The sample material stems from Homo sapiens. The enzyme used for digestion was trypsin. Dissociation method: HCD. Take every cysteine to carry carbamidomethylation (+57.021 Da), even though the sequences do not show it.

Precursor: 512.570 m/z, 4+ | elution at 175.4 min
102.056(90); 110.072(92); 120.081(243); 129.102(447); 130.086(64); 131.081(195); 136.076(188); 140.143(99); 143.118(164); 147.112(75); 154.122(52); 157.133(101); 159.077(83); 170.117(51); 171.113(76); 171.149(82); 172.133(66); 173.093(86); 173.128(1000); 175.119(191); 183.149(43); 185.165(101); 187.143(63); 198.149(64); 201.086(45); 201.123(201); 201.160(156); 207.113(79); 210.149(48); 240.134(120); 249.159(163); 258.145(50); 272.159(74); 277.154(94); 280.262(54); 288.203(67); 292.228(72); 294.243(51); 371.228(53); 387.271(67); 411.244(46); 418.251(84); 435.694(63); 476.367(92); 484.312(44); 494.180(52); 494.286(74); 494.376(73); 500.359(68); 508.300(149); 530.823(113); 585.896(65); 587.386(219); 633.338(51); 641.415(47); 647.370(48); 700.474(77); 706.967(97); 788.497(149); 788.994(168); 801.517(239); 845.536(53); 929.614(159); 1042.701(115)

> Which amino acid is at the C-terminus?
That is arginine (R).

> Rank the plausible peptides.
SLSAIYLEKLKTISLVIR [secure, 99%]

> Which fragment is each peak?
{"102.056": "E immonium", "131.081": "int. SA-CO", "136.076": "Y immonium", "159.077": "int. SA", "173.128": "a2", "175.119": "y1", "201.123": "b2", "240.134": "int. EK-H2O", "249.159": "int. IY-CO", "258.145": "int. EK", "272.159": "int. LSA", "277.154": "int. IY", "288.203": "y2", "371.228": "int. LEK", "387.271": "y3", "484.312": "int. LEKL", "494.286": "b9-H2O²⁺", "500.359": "y4", "585.896": "y10²⁺", "587.386": "y5", "641.415": "y11-H2O²⁺", "700.474": "y6", "706.967": "y12²⁺", "788.497": "y13²⁺", "788.994": "y13²⁺ isotope", "801.517": "y7", "929.614": "y8", "1042.701": "y9"}

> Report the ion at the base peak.
The signal at m/z 173.128 is annotated a2: the first 2 residues (SL), charge 1+, minus CO.

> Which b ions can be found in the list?
b2.

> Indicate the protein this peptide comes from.
Plectin (PLEC, Q15149), residues 1216 to 1233.

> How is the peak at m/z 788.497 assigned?
m/z: 788.497 | Ion: y13²⁺ | Description: the last 13 residues (YLEKLKTISLVIR), charge 2+